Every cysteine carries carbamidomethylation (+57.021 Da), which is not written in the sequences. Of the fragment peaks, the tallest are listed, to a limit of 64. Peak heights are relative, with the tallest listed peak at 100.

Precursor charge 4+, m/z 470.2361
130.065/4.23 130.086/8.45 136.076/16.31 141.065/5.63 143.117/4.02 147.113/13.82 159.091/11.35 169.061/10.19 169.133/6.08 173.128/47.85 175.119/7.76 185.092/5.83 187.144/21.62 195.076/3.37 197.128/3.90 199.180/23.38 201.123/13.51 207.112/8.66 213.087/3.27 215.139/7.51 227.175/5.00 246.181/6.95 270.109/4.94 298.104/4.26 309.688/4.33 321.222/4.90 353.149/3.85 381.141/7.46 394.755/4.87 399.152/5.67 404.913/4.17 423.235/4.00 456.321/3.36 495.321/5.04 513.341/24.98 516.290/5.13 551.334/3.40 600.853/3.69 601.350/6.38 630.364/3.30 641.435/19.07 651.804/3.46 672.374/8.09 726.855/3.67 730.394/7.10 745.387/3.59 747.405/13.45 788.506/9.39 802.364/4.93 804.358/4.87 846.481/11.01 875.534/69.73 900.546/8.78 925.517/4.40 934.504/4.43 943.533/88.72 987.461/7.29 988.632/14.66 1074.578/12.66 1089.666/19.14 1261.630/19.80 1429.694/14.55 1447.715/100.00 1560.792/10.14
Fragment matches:
y1: 175.12
y5++: 309.69
y6: 747.41
y7: 846.48
y8: 943.53
y9: 1074.58
b6: 804.36
y8-H2O: 925.52
imm(Y): 136.08
Ranked matches:
  YKYGYEMPVESLSRR, highly likely, 90%
Mods: none | Formula: C84H128N22O25S | Monoisotopic mass: 1876.9142 Da | Mass error: +0.6 ppm | Intensity explained: 20% | Backbone bonds with an ion: 6 of 14 | Protein match: Proteasome subunit alpha type (SCL1, A0A1D8PJ20) | Precursor neutral mass: 1876.915 Da | Order not fixed by the main ion series: Y1-E6, S11-R14
Apparently also in the isolation window: EGETLSFKGPIVK, 3+, precursor 468.93. Ions: y1 147.11, y2 246.18, y4 456.32, y5 513.34, y6 641.44, y7 788.51, y8 875.53, y10 1089.67

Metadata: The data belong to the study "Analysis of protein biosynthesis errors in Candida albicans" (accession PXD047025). The biological source of the sample is Candida albicans. Sample details: strain: T0; genotype: wild type; material: cells; medium: YPD; time: exponential phase (OD 1.0-1.5). Protein digestion was performed with trypsin. These spectra were measured on Q Exactive.